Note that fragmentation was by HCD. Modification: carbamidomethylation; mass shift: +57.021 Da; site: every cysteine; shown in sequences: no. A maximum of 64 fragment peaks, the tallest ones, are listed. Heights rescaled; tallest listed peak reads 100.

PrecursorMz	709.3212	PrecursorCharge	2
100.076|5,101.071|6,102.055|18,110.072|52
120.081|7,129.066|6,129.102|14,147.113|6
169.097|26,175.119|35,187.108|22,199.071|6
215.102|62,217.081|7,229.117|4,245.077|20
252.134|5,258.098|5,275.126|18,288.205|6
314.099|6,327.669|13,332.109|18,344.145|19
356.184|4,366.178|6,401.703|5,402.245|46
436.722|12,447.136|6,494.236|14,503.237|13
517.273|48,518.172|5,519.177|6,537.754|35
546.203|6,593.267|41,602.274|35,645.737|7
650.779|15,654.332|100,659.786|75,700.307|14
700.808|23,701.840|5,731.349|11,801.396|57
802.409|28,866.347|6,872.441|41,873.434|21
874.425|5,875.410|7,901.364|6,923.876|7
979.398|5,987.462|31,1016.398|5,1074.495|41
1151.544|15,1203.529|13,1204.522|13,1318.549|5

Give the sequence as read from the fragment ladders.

From precursor m/z 709.3212 and charge 2+, the neutral mass comes to 1416.628 Da.

y series, reading in from the C-terminus, initial value water plus a proton (19.018):
y1 175.119: +156.101 = R
y2 288.205: +113.086 = L/I
y3 402.245: +114.040 = N
y4 517.273: +115.028 = D
y5 654.332: +137.059 = H
y6 801.396: +147.064 = F
y7 872.441: +71.045 = A
y8 987.462: +115.021 = D
y9 1074.495: +87.033 = S
y10 1203.529: +129.034 = E
y11 1318.549: +115.020 = D
Step from the final y ion to the whole peptide (MH+): 99.09 = V

With a proton (1.007) as the starting point, the b ladder from the N-terminus reads:
b2 215.102: +214.095 = perhaps D + V (order unknown)
b3 344.145: +129.043 = E
b5 546.203: +202.058 = perhaps A + M, or D + S (order unknown)
b? 901.364: +355.161 = an unresolved gap
b? 1016.398: +115.034 = D
Remainder from the last b ion to MH+ minus water: 383.23 = an unresolved gap

Record: peptide VDESDAFHDNLR, matched; mass 1416.627 Da, calculated. The steps do not tell L from I, so the letters chosen there are not shown by the ladders.

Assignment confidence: firm, 99%
Annotation: Imm-E = 102.055, Imm-H = 110.072, Imm-F = 120.081, y1 = 175.119, a2 = 187.108, int(ES-H2O) = 199.071, b2 = 215.102, int(ES) = 217.081, int(DE) = 245.077, y2 = 288.205, int(DES-H2O) = 314.099, int(DES) = 332.109, b3 = 344.145, y3 = 402.245, y7^2 = 436.722, int(DESD) = 447.136, y8^2 = 494.236, y4 = 517.273, y9^2 = 537.754, b5 = 546.203, y10-H2O^2 = 593.267, y10^2 = 602.274, y11-H2O^2 = 650.779, y5 = 654.332, y11^2 = 659.786, p-H2O^2 = 700.307, p-NH3^2 = 700.808, y6 = 801.396, y7 = 872.441, b8 = 901.364, y8 = 987.462, b9 = 1016.398, y9 = 1074.495, y10 = 1203.529, y10 13C = 1204.522, y11 = 1318.549